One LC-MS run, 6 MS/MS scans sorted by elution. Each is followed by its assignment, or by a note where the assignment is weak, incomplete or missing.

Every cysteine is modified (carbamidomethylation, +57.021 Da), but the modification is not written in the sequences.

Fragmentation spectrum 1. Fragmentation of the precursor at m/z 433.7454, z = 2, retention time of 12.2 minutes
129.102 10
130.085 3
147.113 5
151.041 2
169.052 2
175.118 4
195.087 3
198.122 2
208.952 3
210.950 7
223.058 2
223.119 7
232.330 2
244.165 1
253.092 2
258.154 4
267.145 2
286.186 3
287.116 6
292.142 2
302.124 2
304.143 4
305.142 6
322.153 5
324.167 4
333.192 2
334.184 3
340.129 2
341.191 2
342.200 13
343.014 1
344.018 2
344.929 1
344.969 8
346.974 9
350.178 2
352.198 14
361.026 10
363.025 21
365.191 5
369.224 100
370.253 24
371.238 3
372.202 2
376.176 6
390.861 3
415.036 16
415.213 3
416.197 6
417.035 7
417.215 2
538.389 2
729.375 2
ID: not identified
Neutral mass: 865.476 Da

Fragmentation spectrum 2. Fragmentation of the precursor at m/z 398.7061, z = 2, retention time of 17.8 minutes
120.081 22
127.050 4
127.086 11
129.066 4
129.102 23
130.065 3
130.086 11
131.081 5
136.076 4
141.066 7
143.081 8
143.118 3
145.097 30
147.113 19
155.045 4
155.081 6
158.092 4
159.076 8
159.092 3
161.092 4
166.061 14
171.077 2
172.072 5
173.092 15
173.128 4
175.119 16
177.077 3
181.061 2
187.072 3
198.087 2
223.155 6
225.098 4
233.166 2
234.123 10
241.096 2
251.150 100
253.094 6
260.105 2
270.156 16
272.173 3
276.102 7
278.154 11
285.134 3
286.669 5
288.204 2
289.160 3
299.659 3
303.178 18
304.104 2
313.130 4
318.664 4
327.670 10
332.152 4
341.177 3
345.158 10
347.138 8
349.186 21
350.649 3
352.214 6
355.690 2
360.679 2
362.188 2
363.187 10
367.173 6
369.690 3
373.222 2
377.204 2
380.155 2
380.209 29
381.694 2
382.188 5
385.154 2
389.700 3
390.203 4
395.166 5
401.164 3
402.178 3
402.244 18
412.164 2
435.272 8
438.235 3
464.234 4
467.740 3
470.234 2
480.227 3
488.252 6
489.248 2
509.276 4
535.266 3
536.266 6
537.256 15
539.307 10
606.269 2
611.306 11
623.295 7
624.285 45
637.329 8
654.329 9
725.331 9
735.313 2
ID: EGAHINR
ID confidence: 0.60
Other candidates: GTGAAGSFK at M+1, probability 0.10
Neutral mass: 795.398 Da
Peak identities for the first candidate:
175.119 → y1
289.160 → y2
402.244 → y3
539.307 → y4
270.156 → y4++
187.072 → b2
395.166 → b4
198.087 → b4++
158.092 → y1-NH3
159.076 → a2
367.173 → a4
389.700 → parent-H2O++

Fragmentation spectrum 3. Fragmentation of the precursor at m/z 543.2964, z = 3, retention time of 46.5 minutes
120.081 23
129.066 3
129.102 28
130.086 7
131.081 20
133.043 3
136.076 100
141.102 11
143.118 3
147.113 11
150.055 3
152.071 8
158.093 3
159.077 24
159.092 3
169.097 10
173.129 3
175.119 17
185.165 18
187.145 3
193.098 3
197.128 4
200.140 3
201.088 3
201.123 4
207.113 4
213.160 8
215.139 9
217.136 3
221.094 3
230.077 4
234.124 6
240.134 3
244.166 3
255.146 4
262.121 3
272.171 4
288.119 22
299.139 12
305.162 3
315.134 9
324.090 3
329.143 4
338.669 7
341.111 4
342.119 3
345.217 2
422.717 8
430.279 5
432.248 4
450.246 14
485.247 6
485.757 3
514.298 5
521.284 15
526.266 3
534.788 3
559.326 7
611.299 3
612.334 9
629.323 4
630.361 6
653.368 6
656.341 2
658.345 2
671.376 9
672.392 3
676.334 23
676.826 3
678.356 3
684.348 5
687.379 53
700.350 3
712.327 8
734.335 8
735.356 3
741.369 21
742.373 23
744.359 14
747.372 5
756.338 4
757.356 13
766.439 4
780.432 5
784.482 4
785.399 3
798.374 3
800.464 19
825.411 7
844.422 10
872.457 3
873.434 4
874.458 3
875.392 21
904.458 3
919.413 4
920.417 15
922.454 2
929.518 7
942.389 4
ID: DNVKLTIPAPM[+15.9949]SPTK
ID confidence: 0.90
Modified residues: oxidation on M11
Elemental formula: C71H122N18O23S
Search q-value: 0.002
Neutral mass: 1626.867 Da
Peak identities:
147.113 → y1
345.217 → y3
432.248 → y4
676.334 → y6
338.669 → y6++
747.372 → y7
844.422 → y8
422.717 → y8++
230.077 → b2
329.143 → b3
671.376 → b6
129.102 → y1-H2O
130.086 → y1-NH3
612.334 → y6-CH4SO
653.368 → b6-H2O
766.439 → b7-H2O
Likely also present: SAEIGAEALAR, 2+, precursor 544.29. Ions: b2 159.077, y1 175.119, b3 288.119, y4 430.279, y6 630.361, y7 687.379, y8 800.464

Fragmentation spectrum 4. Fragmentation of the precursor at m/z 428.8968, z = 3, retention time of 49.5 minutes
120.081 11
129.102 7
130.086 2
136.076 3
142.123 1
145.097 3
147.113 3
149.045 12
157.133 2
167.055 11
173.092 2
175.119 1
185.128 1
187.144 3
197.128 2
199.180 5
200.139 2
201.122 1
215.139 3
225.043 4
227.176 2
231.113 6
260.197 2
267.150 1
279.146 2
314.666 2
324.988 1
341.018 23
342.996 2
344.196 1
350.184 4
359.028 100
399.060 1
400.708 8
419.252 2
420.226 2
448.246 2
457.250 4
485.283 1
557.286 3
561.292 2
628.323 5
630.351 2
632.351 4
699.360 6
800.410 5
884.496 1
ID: LNGSITSPGWPR
ID confidence: 0.30
Neutral mass: 1283.669 Da
Peak identities:
175.119 → y1
699.360 → y6
350.184 → y6++
800.410 → y7
400.708 → y7++
457.250 → y8++
448.246 → y8-H2O++
200.139 → a2

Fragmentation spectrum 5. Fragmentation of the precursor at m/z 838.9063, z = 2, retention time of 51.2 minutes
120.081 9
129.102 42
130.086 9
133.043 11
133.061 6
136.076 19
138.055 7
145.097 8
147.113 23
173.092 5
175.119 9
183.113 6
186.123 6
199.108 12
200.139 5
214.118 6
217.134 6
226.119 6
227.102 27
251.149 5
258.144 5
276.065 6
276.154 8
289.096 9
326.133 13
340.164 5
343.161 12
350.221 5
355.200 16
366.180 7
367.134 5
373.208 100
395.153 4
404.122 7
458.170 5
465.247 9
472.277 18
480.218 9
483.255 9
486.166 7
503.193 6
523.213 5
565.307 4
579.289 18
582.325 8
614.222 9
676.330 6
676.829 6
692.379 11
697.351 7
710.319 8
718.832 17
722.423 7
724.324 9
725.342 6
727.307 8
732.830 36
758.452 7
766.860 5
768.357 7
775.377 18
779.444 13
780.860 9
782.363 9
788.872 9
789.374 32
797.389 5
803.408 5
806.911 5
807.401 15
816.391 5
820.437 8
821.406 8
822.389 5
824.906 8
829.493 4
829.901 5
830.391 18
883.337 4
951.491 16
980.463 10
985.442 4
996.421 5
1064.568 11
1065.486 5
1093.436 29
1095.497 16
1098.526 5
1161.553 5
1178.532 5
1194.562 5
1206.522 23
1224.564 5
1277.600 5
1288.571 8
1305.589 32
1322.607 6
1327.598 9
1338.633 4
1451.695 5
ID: unknown
Neutral mass: 1675.798 Da

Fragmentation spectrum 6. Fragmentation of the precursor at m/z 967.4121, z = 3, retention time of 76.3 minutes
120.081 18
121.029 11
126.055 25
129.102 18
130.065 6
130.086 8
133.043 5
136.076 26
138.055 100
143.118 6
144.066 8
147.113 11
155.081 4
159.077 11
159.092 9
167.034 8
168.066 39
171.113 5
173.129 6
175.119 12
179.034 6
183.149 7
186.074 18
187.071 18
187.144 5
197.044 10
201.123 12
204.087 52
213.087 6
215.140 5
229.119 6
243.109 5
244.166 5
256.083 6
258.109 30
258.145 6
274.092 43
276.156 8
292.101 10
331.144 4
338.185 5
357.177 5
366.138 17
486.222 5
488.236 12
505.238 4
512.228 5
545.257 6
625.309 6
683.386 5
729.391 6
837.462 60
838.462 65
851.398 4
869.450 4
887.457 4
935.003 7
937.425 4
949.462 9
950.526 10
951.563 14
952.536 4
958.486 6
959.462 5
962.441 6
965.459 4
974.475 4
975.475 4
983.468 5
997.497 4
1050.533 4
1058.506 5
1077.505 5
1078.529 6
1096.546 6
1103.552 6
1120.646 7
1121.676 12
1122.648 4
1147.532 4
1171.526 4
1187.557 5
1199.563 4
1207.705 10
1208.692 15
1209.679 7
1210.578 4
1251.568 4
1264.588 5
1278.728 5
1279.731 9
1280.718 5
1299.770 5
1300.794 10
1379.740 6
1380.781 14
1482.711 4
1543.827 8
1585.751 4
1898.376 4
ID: none found
Neutral mass: 2899.214 Da

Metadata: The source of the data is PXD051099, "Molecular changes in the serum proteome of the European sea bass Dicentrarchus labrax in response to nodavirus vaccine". The sample originates from Dicentrarchus labrax. The study characterises the serum proteome of European sea bass by shotgun proteomics and compares serum from fish vaccinated against red-spotted grouper nervous necrosis nodavirus (RGNNV) with serum from unvaccinated fish. The sample: material: blood serum. For digestion, trypsin was used. Acquired on Orbitrap Exploris 480.